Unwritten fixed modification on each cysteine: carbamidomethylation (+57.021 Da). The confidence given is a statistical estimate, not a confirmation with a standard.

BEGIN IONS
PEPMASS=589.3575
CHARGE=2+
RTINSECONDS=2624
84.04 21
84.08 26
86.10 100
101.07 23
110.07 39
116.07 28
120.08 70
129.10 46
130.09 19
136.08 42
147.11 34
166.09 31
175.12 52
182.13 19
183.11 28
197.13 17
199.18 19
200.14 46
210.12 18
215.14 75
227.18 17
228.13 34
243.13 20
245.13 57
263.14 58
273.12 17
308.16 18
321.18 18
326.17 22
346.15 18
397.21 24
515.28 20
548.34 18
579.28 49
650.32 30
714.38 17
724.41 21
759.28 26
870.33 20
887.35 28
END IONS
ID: QVIINLVNHK
Confidence: highly likely, 90%
Modified residues: none | Chemical formula: C53H92N16O14 | Calculated mass: 1176.6979 Da | Mass error: +2.2 ppm | Intensity explained: 33% | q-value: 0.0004 | Protein: Phosphatidylinositol-3-phosphatase SAC1 (Sacm1l, Q9EP69) | Position in protein: 302-311 | Neutral mass: 1176.700 Da | Residues the ladder does not order: Q1-V2, N5-H9
Identified fragments:
immonium L/I	86.10
y1-H2O	129.10
a2	200.14
immonium H	110.07
b2	228.13
y1	147.11
immonium K-NH3	84.08
a1	101.07
immonium Q-NH3	84.04
y6	724.41
y1-NH3	130.09
b2-H2O	210.12

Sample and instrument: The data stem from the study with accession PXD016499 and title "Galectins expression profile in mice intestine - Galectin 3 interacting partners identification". The sample was obtained from Mus musculus. Protein digestion was performed with trypsin. How were the ions fragmented? By HCD.